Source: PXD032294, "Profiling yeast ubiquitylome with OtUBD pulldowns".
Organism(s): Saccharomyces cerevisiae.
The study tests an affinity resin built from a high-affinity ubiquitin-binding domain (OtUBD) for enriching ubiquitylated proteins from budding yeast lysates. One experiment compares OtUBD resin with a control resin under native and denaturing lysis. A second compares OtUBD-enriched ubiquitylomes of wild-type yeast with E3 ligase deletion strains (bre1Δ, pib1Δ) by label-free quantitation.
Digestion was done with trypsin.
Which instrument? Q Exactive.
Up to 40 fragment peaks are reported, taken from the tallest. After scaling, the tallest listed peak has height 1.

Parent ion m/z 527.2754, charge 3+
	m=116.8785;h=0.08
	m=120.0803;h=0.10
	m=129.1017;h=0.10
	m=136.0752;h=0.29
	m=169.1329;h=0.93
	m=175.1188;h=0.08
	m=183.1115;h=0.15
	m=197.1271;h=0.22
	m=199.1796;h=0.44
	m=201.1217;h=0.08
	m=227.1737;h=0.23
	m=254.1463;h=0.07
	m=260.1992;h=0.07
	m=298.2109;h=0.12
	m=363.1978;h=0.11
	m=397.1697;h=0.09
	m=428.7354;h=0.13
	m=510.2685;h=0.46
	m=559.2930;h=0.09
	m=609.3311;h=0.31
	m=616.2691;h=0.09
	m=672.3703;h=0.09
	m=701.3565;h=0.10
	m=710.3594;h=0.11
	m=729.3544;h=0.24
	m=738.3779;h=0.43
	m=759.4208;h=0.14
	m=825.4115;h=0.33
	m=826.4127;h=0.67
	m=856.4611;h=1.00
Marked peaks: imm(F) 120.0803, y1 175.1188, y3 363.1978, y4 510.2685, y5 609.3311, b5 616.2691, a6 701.3565, b6 729.3544, y6 738.3779, b7-NH3 825.4115
Potential peptides:
#1 FPQENLIEVFTSR [99%]
Elemental formula: C72H110N18O22; Theoretical neutral mass: 1578.8042 Da; Precursor error: +0.1 ppm; Backbone bonds with an ion: 7 of 12; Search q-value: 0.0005; From protein: mRNA 3'-end-processing protein RNA14 (RNA14, P25298); Position in protein: 550-562; Species: Saccharomyces cerevisiae; Observed mass: 1578.804 Da; Order not fixed by the main ion series: F1-N5, T11-S12